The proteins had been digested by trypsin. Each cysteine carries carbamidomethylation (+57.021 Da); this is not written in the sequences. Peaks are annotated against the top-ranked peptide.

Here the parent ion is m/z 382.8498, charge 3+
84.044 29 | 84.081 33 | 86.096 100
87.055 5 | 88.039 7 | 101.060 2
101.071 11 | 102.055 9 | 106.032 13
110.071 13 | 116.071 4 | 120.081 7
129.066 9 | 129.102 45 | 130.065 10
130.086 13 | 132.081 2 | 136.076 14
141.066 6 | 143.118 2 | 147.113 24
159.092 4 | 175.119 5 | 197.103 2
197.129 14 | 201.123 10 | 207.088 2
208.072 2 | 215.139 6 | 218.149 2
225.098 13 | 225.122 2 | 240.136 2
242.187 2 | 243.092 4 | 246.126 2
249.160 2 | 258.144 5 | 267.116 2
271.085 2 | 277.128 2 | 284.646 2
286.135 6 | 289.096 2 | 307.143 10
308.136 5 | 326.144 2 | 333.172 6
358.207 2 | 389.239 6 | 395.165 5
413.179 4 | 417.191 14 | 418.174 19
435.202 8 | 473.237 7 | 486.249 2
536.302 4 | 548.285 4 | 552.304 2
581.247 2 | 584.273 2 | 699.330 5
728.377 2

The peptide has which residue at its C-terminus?
Lysine [K].

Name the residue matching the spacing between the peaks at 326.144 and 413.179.
Spacing 87.035 -> serine (S), residue mass 87.032.

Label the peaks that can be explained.
147.113 (y1 +K), 307.143 (y2 +C), 435.202 (y3 +Q), 548.285 (y4 +I), 326.144 (b3 +TSH), 413.179 (b4 +S), 129.102 (y1-H2O), 130.086 (y1-NH3), 417.191 (y3-H2O), 418.174 (y3-NH3), 308.136 (b3-H2O), 395.165 (b4-H2O), 581.247 (b5-H2O), 84.044 (immonium Q-NH3), 84.081 (immonium K-NH3), 86.096 (immonium L/I), 101.071 (immonium Q), 110.071 (immonium H), 159.092 (immonium W)

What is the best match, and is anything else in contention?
{"TSHSWIQCK": "99%"}

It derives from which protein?
D,D-heptose 1,7-bisphosphate phosphatase (AA973_02375, A0A1A9H7Q5, Helicobacter pylori), residues 156 to 164; the same sequence is also encoded elsewhere (other genes: 2).

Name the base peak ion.
The signal at m/z 86.096 corresponds to immonium L/I, namely the immonium ion of leucine or isoleucine.

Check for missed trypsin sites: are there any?
Missed sites: 0.